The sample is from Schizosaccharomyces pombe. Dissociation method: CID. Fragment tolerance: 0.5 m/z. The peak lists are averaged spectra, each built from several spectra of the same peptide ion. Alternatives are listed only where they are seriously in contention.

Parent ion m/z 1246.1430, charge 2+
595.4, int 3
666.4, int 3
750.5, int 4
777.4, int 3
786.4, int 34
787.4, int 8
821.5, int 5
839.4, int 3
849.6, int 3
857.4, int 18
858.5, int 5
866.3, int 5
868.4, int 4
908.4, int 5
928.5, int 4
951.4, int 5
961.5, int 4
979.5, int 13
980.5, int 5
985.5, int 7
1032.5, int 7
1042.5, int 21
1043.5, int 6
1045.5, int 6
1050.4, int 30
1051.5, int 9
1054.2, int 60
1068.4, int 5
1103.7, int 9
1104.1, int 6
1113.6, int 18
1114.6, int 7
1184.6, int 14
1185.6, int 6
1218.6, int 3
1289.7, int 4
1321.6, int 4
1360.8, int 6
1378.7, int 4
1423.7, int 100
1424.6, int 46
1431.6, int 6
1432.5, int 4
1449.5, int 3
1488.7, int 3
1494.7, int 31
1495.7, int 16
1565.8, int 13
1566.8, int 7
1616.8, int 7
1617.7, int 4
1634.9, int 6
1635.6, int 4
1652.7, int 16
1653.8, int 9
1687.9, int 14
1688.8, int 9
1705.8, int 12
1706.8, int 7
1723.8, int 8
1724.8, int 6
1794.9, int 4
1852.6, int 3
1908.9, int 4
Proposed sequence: LATVPTGGAASAAPAAAAGGAAPAAEEAAK (prob. 0.99)
Modifications: none
Calculated mass: 2490.2714 Da
Matched intensity: 87%
Protein match: Large ribosomal subunit protein P2A (rpp201, P08094)
Protein's organism: Schizosaccharomyces pombe
Interpreted peaks: 750.5 is b9-H2O, 786.4 is y8, 787.4 is y8 M+1, 821.5 is b10-H2O, 857.4 is y9, 858.5 is y9 M+1, 908.4 is b11-H2O, 928.5 is y10, 979.5 is b12-H2O, 985.5 is y11, 1042.5 is y12, 1043.5 is y12 M+1, 1050.4 is b13-H2O, 1051.5 is b13-H2O M+1, 1054.2 is y26++, 1103.7 is y27++, 1113.6 is y13, 1114.6 is y13 M+1, 1184.6 is y14, 1185.6 is y14 M+1, 1218.6 is b15-H2O, 1289.7 is b16-H2O, 1360.8 is b17-H2O, 1378.7 is b17, 1423.7 is y17, 1424.6 is y17 M+1, 1488.7 is b19-H2O, 1494.7 is y18, 1495.7 is y18 M+1, 1565.8 is y19, 1566.8 is y19 M+1, 1616.8 is b21-H2O, 1617.7 is b21-H2O M+1, 1634.9 is b21, 1652.7 is y20, 1653.8 is y20 M+1, 1687.9 is b22-H2O, 1688.8 is b22-H2O M+1, 1705.8 is b22 or y21-H2O, 1723.8 is y21, 1724.8 is y21 M+1, 1794.9 is y22, 1908.9 is y24